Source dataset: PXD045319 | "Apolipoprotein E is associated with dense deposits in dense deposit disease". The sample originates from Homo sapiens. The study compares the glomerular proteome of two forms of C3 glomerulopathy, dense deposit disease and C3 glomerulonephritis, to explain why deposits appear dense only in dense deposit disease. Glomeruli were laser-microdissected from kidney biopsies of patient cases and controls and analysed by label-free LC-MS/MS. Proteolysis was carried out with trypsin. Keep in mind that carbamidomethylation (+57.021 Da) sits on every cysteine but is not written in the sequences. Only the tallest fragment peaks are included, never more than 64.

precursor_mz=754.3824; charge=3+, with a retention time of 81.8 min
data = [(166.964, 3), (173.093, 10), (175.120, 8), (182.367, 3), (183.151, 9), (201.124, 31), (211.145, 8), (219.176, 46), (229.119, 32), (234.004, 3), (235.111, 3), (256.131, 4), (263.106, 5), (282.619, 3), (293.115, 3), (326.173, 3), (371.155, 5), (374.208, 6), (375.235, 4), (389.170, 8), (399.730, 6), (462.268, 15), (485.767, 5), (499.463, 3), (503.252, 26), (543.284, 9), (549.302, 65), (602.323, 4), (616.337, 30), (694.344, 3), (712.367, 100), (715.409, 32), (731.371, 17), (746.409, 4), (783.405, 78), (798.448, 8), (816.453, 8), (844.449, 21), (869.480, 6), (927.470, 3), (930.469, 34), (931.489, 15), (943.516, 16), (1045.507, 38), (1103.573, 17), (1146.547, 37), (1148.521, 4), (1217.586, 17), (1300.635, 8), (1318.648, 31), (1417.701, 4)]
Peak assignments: 175.120 = y1; 375.235 = y3; 462.268 = y4; 549.302 = y5; 712.367 = y6; 783.405 = y7; 930.469 = y8; 1045.507 = y9; 1146.547 = y10; 1217.586 = y11; 1318.648 = y12; 1417.701 = y13; 229.119 = b2; 326.173 = b3; 602.323 = b5; 731.371 = b6; 844.449 = b7; 943.516 = b8; 1300.635 = y12-H2O; 201.124 = a2; 816.453 = a7; 173.093 = internal TA; 183.151 = internal PL-CO; 211.145 = internal PL; 235.111 = internal AY; 263.106 = internal DF; 293.115 = internal YE; 374.208 = internal PLY; 389.170 = internal TATD; 503.252 = internal EPLY; 616.337 = internal PLYEL; 715.409 = internal PLYELV
Peptide: VEPLYELVTATDFAYSSTVR
Conf.: 0.99
Runners-up: none
Modified residues: none
Error: -0.4 ppm
Intensity explained: 83%
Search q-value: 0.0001
Organism: Homo sapiens
Neutral mass: 2260.125 Da
Stretches of unproven order: V1-E2, L4-Y5, T18-V19